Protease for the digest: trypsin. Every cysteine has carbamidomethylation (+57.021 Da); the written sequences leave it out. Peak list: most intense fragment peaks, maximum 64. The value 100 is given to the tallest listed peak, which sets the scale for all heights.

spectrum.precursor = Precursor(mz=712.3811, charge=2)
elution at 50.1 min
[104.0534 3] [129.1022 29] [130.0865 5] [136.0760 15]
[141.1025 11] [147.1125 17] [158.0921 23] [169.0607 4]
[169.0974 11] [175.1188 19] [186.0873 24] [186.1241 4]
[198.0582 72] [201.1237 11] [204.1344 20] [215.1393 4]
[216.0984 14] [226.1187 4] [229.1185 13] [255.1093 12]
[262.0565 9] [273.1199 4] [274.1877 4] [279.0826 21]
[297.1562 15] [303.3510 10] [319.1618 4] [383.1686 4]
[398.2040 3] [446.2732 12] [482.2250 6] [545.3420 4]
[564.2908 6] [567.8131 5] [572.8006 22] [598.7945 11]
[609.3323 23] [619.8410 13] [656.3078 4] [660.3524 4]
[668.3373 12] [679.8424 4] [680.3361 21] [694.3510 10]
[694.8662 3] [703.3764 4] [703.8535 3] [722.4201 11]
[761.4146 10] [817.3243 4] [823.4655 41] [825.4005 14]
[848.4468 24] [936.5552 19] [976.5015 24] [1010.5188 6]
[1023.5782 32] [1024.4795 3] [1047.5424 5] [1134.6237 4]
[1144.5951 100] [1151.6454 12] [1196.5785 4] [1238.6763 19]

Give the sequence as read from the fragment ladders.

The precursor m/z of 712.3811 at charge 2+ translates to a neutral mass of 1422.748 Da.

y ions: C-terminus first, starting mass water plus a proton (19.018):
y1 147.1125: +128.0947 = K
y 446.2732: +299.1607 = possibly L/I + W
y 609.3323: +163.0591 = Y
y 722.4201: +113.0878 = L/I
y 823.4655: +101.0454 = T
y 936.5552: +113.0897 = L/I
y 1023.5782: +87.0230 = S
y 1151.6454: +128.0672 = Q
y 1238.6763: +87.0309 = S
Taking the last y ion from MH+ leaves 185.08 = possibly A + N, or G + Q

b series, read from the N-terminus, starting from a proton (1.007):
b2 186.0873: +185.0800 = possibly A + N, or G + Q
b3 273.1199: +87.0326 = S

From these steps alone: <gap 185.0800>SQSLTLY<gap 299.1607>K. L = Leu or Ile.

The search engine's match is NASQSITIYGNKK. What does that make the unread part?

185.0800 = NA (calculated 185.080)
299.1607 = GNK (calculated 299.159)
Whole peptide: calculated 1422.747 Da, measured 1422.748.

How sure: confident, 99%
Annotated peaks:
ion	m/z
y1-H2O	129.1022
y1-NH3	130.0865
immonium Y	136.0760
y1	147.1125
a2	158.0921
b2-NH3	169.0607
b2	186.0873
b3-H2O	255.1093
b3	273.1199
b4-H2O	383.1686
y4	446.2732
y10-NH3++	567.8131
y5	609.3323
y11++	619.8410
parent-H2O++	703.3764
y6	722.4201
y7	823.4655
y8	936.5552
y9	1023.5782
y10-NH3	1134.6237
y10	1151.6454
y11	1238.6763
Probably co-isolated: LDADGKTELYDGK, charge 2, m/z 712.85; its peaks: y2 204.1344, b2 229.1185, y3 319.1618, y4 482.2250, y7 825.4005, y9 1010.5188, y11 1196.5785